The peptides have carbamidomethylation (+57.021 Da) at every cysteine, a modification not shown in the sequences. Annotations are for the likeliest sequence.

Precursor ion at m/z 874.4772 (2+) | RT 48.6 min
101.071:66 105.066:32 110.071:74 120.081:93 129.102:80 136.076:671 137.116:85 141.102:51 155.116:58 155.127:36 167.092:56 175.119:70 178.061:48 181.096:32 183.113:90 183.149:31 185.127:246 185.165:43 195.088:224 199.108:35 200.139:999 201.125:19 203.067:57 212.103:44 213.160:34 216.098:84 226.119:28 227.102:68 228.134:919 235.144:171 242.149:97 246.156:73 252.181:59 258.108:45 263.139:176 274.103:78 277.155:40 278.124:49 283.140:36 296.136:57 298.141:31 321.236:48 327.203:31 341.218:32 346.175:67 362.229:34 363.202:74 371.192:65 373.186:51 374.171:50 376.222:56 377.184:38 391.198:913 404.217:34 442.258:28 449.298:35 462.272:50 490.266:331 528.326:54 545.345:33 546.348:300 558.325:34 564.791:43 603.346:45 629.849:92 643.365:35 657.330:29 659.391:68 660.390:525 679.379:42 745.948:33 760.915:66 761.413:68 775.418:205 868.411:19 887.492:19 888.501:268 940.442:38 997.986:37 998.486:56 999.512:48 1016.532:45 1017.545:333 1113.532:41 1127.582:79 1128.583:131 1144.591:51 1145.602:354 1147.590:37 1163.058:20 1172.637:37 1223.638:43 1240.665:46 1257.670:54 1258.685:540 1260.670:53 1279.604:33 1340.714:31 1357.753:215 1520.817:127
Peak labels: y1 +R(+10.01) at 185.127, y2 +K(+8.01) at 321.236, y4 +GA at 449.298, y5 +P at 546.348, y6 +N at 660.390, y7 +D at 775.418, y8 +L at 888.501, y9 +E at 1017.545, y10 +Q at 1145.602, y11 +L at 1258.685, y11^2 at 629.849, y12 +V at 1357.753, y12^2 at 679.379, y13 +Y at 1520.817, y13^2 at 760.915, b2 +NI at 228.134, b3 +Y at 391.198, b4 +V at 490.266, b5 +L at 603.346, y6-17 at 643.365, y10-18 at 1127.582, y10-17 at 1128.583, y10-17^2 at 564.791, y11-18 at 1240.665, b3-18 at 373.186, b3-17 at 374.171, a2 at 200.139, a3 at 363.202, a4 at 462.272, internal VL-28 at 185.165, internal NP at 212.103, internal VL at 213.160, internal PGA at 226.119, internal YV-28 at 235.144, internal LQ at 242.149, internal QE at 258.108, internal YV at 263.139, internal IY at 277.155, internal VLQ at 341.218, internal PGAK(+8.01) at 362.229, internal LQE at 371.192, internal IYV at 376.222, immonium Q at 101.071, immonium Y at 136.076, y13^2 isotope at 761.413
ID: NIYVLQELDNPGAK(+8.01)R(+10.01) (prob. 0.99)
Modifications: a heavy SILAC label on K14 and a heavy SILAC label on R15; Elemental formula: C64[13C]12H124N16[15N]6O24; Precursor mass error: +0.9 ppm; From protein: X-ray repair cross-complementing protein 6 (XRCC6, P12956); Protein positions: 101-115; Taxon: Homo sapiens; Stretches of unproven order: N1-I2, G12-A13

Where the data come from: The sample material stems from Homo sapiens. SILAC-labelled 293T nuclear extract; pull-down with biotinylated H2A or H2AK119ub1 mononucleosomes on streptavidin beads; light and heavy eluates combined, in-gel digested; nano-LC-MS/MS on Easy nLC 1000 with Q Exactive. Conditions of this sample: strain: HEK293T; material: nuclear extract pull-down; extract: mononucleosome pull-down, in-gel digest; bait: H2AK119ub1 mononucleosome and unmodified H2A mononucleosome mixed. Proteins were subjected to digestion with trypsin. The mass spectrometer used was Q Exactive, with HCD as the fragmentation method.